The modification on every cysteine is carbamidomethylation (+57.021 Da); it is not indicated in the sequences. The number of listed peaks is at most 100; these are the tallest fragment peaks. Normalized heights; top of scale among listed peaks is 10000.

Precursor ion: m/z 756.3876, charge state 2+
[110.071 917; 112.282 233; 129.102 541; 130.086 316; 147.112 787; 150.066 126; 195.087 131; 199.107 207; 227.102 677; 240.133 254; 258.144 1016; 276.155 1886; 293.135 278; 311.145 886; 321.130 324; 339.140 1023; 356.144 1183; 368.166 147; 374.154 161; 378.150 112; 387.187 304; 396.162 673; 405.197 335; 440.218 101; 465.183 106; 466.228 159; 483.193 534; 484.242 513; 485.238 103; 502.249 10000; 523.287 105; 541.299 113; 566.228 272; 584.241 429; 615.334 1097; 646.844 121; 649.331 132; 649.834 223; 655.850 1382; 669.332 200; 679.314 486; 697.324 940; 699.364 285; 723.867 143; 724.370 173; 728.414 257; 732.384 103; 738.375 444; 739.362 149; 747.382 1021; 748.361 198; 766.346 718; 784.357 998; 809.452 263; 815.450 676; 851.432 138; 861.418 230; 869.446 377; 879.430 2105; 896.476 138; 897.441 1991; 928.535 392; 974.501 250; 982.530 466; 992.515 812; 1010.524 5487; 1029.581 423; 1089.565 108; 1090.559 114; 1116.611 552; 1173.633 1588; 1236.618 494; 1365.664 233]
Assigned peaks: 110.071 = imm(H), 129.102 = y_1-18, 130.086 = y_1-17, 147.112 = y_1, 195.087 = int HG, 199.107 = int PE-28, 227.102 = int PE, 258.144 = y_2-18, 276.155 = y_2, 311.145 = a_4, 321.130 = b_4-18, 339.140 = b_4, 356.144 = int PEE, 368.166 = a_5, 378.150 = b_5-18, 387.187 = y_3-18, 396.162 = b_5, 405.197 = y_3, 440.218 = b_10-18^2, 465.183 = b_6-18, 483.193 = b_6, 484.242 = y_4-18, 502.249 = y_4, 566.228 = b_7-18, 584.241 = b_7, 615.334 = y_5, 646.844 = y_12-18^2, 655.850 = y_12^2, 669.332 = a_8, 679.314 = b_8-18, 697.324 = b_8, 699.364 = y_13^2, 728.414 = y_6, 747.382 = p-18^2, 766.346 = b_9-18, 784.357 = b_9, 815.450 = y_7, 869.446 = a_10, 879.430 = b_10-18, 897.441 = b_10, 928.535 = y_8, 982.530 = a_11, 992.515 = b_11-18, 1010.524 = b_11, 1029.581 = y_9, 1089.565 = b_12-18, 1090.559 = b_12-18 M+1, 1116.611 = y_10, 1173.633 = y_11, 1236.618 = b_13, 1365.664 = b_14
Suggested sequence: GGSHGSTLSIIPEEK - very strong
Modifications: none
Precursor error: -1.4 ppm
Measured neutral mass: 1510.761 Da
Order not fixed by the main ion series: none

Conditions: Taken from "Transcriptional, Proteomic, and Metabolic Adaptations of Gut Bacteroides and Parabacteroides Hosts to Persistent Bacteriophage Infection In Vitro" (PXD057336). Digestion: trypsin. Data were collected with HCD fragmentation on Orbitrap Exploris 480.